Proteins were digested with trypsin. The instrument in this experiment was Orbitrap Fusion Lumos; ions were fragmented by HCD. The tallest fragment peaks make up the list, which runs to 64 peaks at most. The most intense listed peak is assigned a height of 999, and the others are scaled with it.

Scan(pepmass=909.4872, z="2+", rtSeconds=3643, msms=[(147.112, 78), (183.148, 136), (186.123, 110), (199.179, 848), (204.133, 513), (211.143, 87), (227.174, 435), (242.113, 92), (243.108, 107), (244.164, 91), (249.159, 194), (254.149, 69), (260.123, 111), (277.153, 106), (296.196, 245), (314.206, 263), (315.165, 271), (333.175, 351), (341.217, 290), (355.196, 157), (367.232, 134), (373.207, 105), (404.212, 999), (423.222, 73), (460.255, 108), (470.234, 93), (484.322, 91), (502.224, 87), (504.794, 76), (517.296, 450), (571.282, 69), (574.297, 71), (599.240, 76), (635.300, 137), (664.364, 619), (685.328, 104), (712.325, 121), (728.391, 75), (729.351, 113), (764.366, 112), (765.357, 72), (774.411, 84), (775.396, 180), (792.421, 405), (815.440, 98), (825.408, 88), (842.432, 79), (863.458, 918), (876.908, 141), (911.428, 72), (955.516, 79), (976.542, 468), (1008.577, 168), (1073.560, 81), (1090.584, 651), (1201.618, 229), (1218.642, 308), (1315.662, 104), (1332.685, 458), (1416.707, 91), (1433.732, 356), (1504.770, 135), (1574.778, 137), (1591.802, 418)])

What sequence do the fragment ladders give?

The precursor sits at m/z 909.4872 with charge 2+, so the neutral mass is 1816.960 Da.

For the y series, read from the C-terminus and start from water plus a proton (19.018):
y1 147.112: +128.094 = K
y2 204.133: +57.021 = G
y3 333.175: +129.042 = E
y4 404.212: +71.037 = A
y5 517.296: +113.084 = L/I
y6 664.364: +147.068 = F
y7 792.421: +128.057 = Q
y8 863.458: +71.037 = A
y9 976.542: +113.084 = L/I
y10 1090.584: +114.042 = N
y11 1218.642: +128.058 = Q
y12 1332.685: +114.043 = N
y13 1433.732: +101.047 = T
y14 1504.770: +71.038 = A
y15 1591.802: +87.032 = S
Delta mass, final y ion to intact peptide (MH+): 226.17 = a gap consistent with L/I + L/I

In the b series, reading runs from the N-terminus and begins at a proton (1.007):
b2 227.174: +226.167 = a gap consistent with L/I + L/I
b3 314.206: +87.032 = S
b? 728.391: +414.185 = a gap that this step does not resolve
b? 842.432: +114.041 = N
b? 955.516: +113.084 = L/I

These singly charged ions give only part of the sequence: <226.167>SATNQNLAQFLAEGK. L stands for leucine or isoleucine, which have the same mass.

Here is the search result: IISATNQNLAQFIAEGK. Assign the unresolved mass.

226.167 Da is II, whose residues add up to 226.168.
Calculated mass 1816.968 Da; observed 1816.960 Da.

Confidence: confident, 99%
Marked peaks: y1 at 147.112, y2 at 204.133, y3 at 333.175, y4 at 404.212, y5 at 517.296, y6 at 664.364, y7 at 792.421, y8 at 863.458, y9 at 976.542, y10 at 1090.584, y11 at 1218.642, y12 at 1332.685, y13 at 1433.732, y14 at 1504.770, y15 at 1591.802, b2 at 227.174, b3 at 314.206, b7 at 728.391, b8 at 842.432, b9 at 955.516, y2-18 at 186.123, y3-18 at 315.165, y7-18 at 774.411, y7-17 at 775.396, y10-17 at 1073.560, y11-17 at 1201.618, y12-17 at 1315.662, y13-17 at 1416.707, y15-17 at 1574.778, b3-18 at 296.196, b4-18 at 367.232, b8-17 at 825.408, a2 at 199.179, int SAT-18 at 242.113, int NQ at 243.108, int SAT at 260.123, int ISAT at 373.207, int LAQF at 460.255, int NQNL at 470.234